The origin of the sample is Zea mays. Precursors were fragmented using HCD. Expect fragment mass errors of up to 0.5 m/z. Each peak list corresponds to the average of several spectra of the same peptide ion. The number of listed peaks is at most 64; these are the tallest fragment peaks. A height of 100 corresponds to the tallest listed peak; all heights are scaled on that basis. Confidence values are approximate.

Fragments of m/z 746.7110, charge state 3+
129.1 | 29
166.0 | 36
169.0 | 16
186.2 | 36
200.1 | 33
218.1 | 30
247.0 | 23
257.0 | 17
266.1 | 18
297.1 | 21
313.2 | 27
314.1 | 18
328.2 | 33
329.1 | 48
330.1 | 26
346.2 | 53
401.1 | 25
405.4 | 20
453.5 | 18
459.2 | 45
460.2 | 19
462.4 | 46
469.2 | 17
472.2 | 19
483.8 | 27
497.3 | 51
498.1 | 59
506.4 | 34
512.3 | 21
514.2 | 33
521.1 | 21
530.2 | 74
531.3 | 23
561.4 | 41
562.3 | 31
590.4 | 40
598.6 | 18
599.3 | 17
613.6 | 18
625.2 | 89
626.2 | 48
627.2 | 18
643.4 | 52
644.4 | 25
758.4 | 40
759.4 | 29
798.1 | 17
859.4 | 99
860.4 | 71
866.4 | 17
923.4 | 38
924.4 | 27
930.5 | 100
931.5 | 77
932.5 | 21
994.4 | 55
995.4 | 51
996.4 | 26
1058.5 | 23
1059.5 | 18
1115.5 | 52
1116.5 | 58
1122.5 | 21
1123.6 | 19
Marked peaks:
  218.1 y(2) +AK
  346.2 y(3) +Q
  459.2 y(4) +I
  530.2 y(5) +A
  643.4 y(6) +I
  758.4 y(7) +D
  859.4 y(8) +T
  930.5 y(9) +A
  1116.5 y(11) +GQ[Deamidated]
  247.0 b(2) +VM[Oxidation]
  497.3 b(4) +IH
  625.2 b(5) +Q
  313.2 b(5)++
  405.4 b(7)++ +PS
  866.4 b(8) +G
  923.4 b(9) +G
  462.4 b(9)++
  994.4 b(10) +A
  1122.5 b(11) +Q
  590.4 b(12)++ +G
  129.1 y(1)-H2O
  200.1 y(2)-H2O
  328.2 y(3)-H2O
  512.3 y(5)-H2O
  469.2 a(4)
  460.2 y(4) iso1
  531.3 y(5) iso1
  626.2 b(5) iso1
  644.4 y(6) iso1
  860.4 y(8) iso1
  924.4 b(9) iso1
  931.5 y(9) iso1
  1123.6 b(11) iso1
Best candidate: VM[Oxidation]IHQPSGGAQGQ[Deamidated]ATDIAIQAK, probability 0.55; alternatively VM[Oxidation]IHQPSGGAQ[Deamidated]GQATDIAIQAK, probability 0.35; alternatively VM[Oxidation]IHQ[Deamidated]PSGGAQGQATDIAIQAK, probability 0.05